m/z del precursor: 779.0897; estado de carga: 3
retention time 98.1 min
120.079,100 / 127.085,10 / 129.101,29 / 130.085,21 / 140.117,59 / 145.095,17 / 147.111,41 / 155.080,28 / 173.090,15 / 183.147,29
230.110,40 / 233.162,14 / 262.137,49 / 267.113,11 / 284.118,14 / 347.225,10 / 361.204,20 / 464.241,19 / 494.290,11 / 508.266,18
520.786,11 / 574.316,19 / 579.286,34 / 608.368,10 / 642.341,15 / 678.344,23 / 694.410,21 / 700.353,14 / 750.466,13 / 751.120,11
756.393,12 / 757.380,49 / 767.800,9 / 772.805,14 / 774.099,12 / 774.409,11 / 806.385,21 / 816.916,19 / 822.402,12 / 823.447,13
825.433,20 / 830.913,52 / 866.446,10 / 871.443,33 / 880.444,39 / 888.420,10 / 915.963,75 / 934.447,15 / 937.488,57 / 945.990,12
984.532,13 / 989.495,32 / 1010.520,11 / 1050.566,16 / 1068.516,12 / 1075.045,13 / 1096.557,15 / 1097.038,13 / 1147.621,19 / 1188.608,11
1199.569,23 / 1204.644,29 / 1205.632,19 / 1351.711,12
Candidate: TQIGKVDEIFGPINESLFSIK
Match probability: 99%
Also possible: n/a
Modifications: none
Formula: C107H171N25O33
Theoretical neutral mass: 2334.2471 Da
Precursor mass error: +0.1 ppm
Intensity explained: 34%
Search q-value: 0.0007
Annotation:
120.079,100 <F immonium> / 127.085,10 <?> / 129.101,29 <y1-18> / 130.085,21 <y1-17> / 140.117,59 <?> / 145.095,17 <?> / 147.111,41 <y1> / 155.080,28 <?> / 173.090,15 <?> / 183.147,29 <?>
230.110,40 <b2> / 233.162,14 <?> / 262.137,49 <?> / 267.113,11 <?> / 284.118,14 <?> / 347.225,10 <y3> / 361.204,20 <?> / 464.241,19 <?> / 494.290,11 <y4> / 508.266,18 <?>
520.786,11 <?> / 574.316,19 <y10^2+> / 579.286,34 <?> / 608.368,10 <?> / 642.341,15 <?> / 678.344,23 <?> / 694.410,21 <y6> / 700.353,14 <?> / 750.466,13 <?> / 751.120,11 <?>
756.393,12 <?> / 757.380,49 <?> / 767.800,9 <?> / 772.805,14 <?> / 774.099,12 <?> / 774.409,11 <?> / 806.385,21 <?> / 816.916,19 <?> / 822.402,12 <?> / 823.447,13 <y7>
825.433,20 <?> / 830.913,52 <?> / 866.446,10 <?> / 871.443,33 <b8> / 880.444,39 <?> / 888.420,10 <?> / 915.963,75 <?> / 934.447,15 <?> / 937.488,57 <y8> / 945.990,12 <?>
984.532,13 <b9> / 989.495,32 <?> / 1010.520,11 <?> / 1050.566,16 <y9> / 1068.516,12 <?> / 1075.045,13 <?> / 1096.557,15 <?> / 1097.038,13 <?> / 1147.621,19 <y10> / 1188.608,11 <b11>
1199.569,23 <?> / 1204.644,29 <y11> / 1205.632,19 <?> / 1351.711,12 <y12>

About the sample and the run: RNA-centric pull-down of plant proteins with RNA fragment baits; proteomic LC-MS/MS on an Orbitrap Exploris 480. Cleavage enzyme: trypsin. Peptides were fragmented with HCD and the spectra were recorded on Orbitrap Exploris 480.